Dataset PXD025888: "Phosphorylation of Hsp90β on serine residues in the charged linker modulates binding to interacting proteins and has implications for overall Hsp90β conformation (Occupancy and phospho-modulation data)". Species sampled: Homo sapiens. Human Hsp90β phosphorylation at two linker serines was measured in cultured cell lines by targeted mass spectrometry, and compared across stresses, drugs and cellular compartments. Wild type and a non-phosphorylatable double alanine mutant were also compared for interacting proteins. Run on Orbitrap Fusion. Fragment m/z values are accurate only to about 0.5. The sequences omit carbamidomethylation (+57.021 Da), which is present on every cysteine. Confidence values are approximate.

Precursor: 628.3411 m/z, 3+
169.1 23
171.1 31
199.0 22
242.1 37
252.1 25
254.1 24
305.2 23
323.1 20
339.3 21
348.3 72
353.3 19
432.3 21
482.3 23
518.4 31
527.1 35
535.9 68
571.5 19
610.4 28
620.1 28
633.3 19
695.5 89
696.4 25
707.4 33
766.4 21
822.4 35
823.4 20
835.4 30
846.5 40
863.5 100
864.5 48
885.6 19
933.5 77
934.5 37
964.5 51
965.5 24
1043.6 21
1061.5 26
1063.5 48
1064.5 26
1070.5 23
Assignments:
242.1: y2 +SK[Label:13C(6)15N(2)]
835.4: y7
964.5: y8 +E
1063.5: y9 +V
885.6: y15^2
707.4: b6
965.5: y8 iso1
1064.5: y9 iso1
Sequences that fit:
* IDK[Label:13C(6)15N(2)]VNEIVETNR[Label:13C(6)15N(4)]PDSK[Label:13C(6)15N(2)], 99%
PTMs: a heavy SILAC label on K3, a heavy SILAC label on R12 and a heavy SILAC label on K16; Elemental formula: C60[13C]18H133N15[15N]8O29; Calculated monoisotopic mass: 1882.0006 Da; Mass error: +0.4 ppm; Bond coverage: 6 of 15; Measured neutral mass: 1882.001 Da